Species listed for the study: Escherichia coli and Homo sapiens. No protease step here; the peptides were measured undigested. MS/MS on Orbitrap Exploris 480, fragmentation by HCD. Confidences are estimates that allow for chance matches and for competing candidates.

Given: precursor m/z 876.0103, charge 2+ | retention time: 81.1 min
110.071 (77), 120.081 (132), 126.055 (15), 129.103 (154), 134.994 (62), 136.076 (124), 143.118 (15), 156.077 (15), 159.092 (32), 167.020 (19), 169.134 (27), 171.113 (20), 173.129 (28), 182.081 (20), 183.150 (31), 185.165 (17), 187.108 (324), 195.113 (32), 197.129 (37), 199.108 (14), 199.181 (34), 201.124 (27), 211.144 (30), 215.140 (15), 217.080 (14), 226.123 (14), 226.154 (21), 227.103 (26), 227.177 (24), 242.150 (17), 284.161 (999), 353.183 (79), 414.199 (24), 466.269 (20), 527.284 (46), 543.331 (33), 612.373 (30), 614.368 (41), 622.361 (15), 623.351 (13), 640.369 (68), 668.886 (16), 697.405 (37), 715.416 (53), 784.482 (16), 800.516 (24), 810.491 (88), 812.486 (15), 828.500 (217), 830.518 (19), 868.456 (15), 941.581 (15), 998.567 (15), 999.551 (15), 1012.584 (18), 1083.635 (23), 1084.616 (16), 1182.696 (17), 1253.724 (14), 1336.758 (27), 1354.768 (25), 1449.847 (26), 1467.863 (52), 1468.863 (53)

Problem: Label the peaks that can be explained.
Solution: y2 +PA = 187.108, y3 +P = 284.161, b2 +LL = 227.177, b5 +GDQ = 527.284, b6 +I = 640.369, b9 +PKF = 1012.584, b10 +A = 1083.635, b11 +V = 1182.696, b12 +A = 1253.724, b13 +T = 1354.768, b14 +L = 1467.863, b6-18 = 622.361, b13-18 = 1336.758, b13-18(2+) = 668.886, b14-18 = 1449.847, a2 = 199.181, a6 = 612.373, int. LG-28 = 143.118, int. LG = 171.113, int. IP-28 = 183.150, int. PP = 195.113, int. TL-18 = 197.129, int. IP = 211.144, int. TL = 215.140, int. PK = 226.154, int. QI = 242.150, int. LGDQ = 414.199, int. PKFAV = 543.331, int. PKFAVA = 614.368, Imm-F = 120.081, b14 13C = 1468.863

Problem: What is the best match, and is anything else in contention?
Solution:
  LLGDQIPKFAVATLPPA, 0.99